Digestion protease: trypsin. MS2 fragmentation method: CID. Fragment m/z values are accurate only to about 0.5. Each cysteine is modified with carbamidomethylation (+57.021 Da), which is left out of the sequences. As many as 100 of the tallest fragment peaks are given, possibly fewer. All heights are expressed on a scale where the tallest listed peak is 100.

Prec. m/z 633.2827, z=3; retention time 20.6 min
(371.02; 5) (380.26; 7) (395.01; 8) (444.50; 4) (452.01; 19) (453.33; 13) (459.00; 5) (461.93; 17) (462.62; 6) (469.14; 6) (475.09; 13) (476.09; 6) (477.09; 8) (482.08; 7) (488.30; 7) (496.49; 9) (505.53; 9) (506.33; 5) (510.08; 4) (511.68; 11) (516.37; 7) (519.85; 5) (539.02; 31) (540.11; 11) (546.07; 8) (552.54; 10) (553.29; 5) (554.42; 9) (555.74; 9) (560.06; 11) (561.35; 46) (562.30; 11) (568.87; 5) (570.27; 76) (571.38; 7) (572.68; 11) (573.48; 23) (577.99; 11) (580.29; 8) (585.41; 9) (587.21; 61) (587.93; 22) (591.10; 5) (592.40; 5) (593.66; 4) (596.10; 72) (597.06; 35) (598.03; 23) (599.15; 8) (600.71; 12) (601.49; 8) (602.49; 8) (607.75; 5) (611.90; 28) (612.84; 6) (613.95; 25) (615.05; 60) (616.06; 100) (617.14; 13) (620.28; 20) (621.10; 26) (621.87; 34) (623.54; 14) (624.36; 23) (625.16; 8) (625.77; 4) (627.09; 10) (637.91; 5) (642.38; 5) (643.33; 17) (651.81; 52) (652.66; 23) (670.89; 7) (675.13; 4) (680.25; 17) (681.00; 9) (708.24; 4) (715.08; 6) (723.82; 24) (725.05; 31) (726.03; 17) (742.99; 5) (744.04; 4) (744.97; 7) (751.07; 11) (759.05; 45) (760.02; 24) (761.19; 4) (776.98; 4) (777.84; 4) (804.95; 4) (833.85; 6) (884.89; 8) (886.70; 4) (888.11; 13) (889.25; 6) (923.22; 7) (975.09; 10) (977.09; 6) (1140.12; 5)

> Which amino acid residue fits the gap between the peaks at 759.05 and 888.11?
The match is glutamate (E): gap 129.06, residue mass 129.04.

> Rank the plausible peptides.
KSEHNEPTSEYGSGYGR, probability 99%

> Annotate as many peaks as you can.
ion	m/z
y3	395.01
y8++	444.50
y4	452.01
b8++	461.93
b4	482.08
b9++	505.53
y5	539.02
y5 isotope	540.11
y15+++ or b10-H2O++	561.35
b10++	570.27
y11++	587.21
y6 or b5	596.10
prec-H2O+++	627.09
y12++ or b11++	651.81
b12++	680.25
b13++	723.82
b6	725.05
b6 isotope	726.03
y7	759.05
y7 isotope	760.02
y8	888.11
y8 isotope	889.25
b8	923.22

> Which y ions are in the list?
y3, y4, y5, y7, y8 and y11.